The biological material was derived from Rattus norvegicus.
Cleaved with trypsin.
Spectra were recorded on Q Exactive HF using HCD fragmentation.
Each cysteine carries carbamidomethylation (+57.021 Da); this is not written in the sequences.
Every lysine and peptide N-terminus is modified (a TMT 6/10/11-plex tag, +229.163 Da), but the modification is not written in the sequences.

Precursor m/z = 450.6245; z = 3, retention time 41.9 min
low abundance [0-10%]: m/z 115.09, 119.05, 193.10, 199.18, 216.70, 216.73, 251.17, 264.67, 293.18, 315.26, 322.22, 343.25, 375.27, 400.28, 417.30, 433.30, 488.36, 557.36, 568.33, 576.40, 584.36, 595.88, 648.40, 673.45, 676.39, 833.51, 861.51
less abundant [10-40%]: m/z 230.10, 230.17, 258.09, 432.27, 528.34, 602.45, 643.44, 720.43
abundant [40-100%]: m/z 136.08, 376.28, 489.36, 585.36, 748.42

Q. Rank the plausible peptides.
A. IGQGYLIK
Conf.: confident

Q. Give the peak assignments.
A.
y(1) +K: 376.28
y(2) +I: 489.36
y(3) +L: 602.45
b(1) +I: 343.25
b(2) +G: 400.28
b(3) +Q: 528.34
b(4) +G: 585.36
b(5) +Y: 748.42
b(6) +L: 861.51
b(4)-NH3: 568.33
a(1): 315.26
a(4): 557.36
a(5): 720.43
a(6): 833.51
imm. Y: 136.08
whole tag: 230.17

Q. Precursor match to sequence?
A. Calculation gives m/z 450.6234, hence an error of +2.4 ppm.

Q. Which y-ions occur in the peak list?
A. y1, y2 and y3.

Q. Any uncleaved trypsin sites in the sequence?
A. No site was missed.